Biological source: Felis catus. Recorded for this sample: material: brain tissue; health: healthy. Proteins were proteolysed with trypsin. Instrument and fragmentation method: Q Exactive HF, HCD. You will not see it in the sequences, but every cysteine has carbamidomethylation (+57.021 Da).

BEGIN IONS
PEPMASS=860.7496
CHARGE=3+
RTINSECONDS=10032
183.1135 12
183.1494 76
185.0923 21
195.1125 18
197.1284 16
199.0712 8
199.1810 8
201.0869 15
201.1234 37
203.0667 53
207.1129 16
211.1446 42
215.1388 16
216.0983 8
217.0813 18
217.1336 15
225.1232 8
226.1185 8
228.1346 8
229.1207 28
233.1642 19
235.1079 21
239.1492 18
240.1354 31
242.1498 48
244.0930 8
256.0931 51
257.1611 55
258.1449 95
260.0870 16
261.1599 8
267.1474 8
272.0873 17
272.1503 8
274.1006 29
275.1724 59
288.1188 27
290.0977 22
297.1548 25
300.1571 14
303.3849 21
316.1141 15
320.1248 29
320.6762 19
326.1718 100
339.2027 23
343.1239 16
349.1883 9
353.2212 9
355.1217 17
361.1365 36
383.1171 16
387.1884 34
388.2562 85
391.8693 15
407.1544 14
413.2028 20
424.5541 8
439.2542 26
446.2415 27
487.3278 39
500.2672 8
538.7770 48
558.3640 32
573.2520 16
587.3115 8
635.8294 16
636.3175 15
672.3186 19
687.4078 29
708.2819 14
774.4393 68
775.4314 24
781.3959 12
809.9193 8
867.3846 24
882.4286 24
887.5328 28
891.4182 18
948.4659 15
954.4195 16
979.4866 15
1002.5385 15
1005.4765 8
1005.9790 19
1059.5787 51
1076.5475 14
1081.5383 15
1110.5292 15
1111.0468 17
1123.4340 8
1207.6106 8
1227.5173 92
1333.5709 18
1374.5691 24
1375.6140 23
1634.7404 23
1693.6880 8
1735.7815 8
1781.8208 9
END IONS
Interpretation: ASDSPIDLFSGDFFGDLSEAVIQK, carrying a sodium ion in place of a proton (+21.982 Da) at an undetermined site (strong)
Protein match: Guanine deaminase (GDA, A0ABI7ZYE6)
Taxon: Felis catus
Ions assigned:
- 275.1724: y2
- 388.2562: y3
- 487.3278: y4
- 558.3640: y5
- 687.4078: y6
- 774.4393: y7
- 887.5328: y8
- 1002.5385: y9
- 1059.5787: y10
- 1634.7404: y15
- 1781.8208: y16
- 891.4182: y16^2+
- 1005.4765: y18^2+
- 1110.5292: y20^2+
- 274.1006: b3
- 361.1365: b4
- 1227.5173: b12
- 1374.5691: b13
- 1693.6880: b16
- 257.1611: y2-18
- 258.1449: y2-17
- 882.4286: y16-18^2+
- 256.0931: b3-18
- 343.1239: b4-18
- 272.0873: SDS-18 internal
- 288.1188: SEA internal
- 290.0977: SDS internal
- 300.1571: EAV internal
- 320.1248: FGD internal
- 326.1718: PID internal
- 387.1884: SEAV internal
- 413.2028: DSPI internal
- 439.2542: PIDL internal
- 1005.9790: y18^2+ isotope